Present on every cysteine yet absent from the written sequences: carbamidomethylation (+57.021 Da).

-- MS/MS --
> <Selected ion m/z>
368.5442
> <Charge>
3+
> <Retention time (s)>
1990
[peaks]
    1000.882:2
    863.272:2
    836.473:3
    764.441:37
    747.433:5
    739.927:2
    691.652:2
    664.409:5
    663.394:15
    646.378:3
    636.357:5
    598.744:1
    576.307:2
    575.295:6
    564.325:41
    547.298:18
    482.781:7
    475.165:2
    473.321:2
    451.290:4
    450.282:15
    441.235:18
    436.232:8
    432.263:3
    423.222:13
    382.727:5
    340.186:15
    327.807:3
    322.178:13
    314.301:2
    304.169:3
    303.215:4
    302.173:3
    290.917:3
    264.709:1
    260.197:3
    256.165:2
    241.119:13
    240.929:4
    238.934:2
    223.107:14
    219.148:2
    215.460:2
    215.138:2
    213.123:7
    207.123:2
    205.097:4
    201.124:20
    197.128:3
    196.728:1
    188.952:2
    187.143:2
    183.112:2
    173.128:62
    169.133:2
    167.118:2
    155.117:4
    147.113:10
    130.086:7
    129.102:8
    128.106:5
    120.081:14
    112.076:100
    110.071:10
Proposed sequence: (+42.01)-PTVTVNFRK
Certainty: firm
Mods: acetylation on the N-terminus | Formula: C50H82N14O14 | Precursor error: -2.5 ppm | Share of listed intensity explained: 80% | Cleavages seen: 8 of 8 | Neutral mass: 1102.611 Da | Order not shown by the fragments: none
Annotated peaks:
112.076,a1
120.081,immonium F
129.102,y1-H2O
130.086,y1-NH3
147.113,y1
173.128,TV-CO internal
183.112,TV-H2O internal
201.124,TV internal
213.123,a2
223.107,b2-H2O
241.119,b2
302.173,TVT internal
303.215,y2
322.178,b3-H2O
340.186,b3
382.727,y6++
423.222,b4-H2O
432.263,y7++
441.235,b4
450.282,y3
482.781,y8++
547.298,y4-NH3
564.325,y4
663.394,y5
764.441,y6

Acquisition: The sample was sourced from Homo sapiens. The proteins had been digested by trypsin. Frag. method: HCD.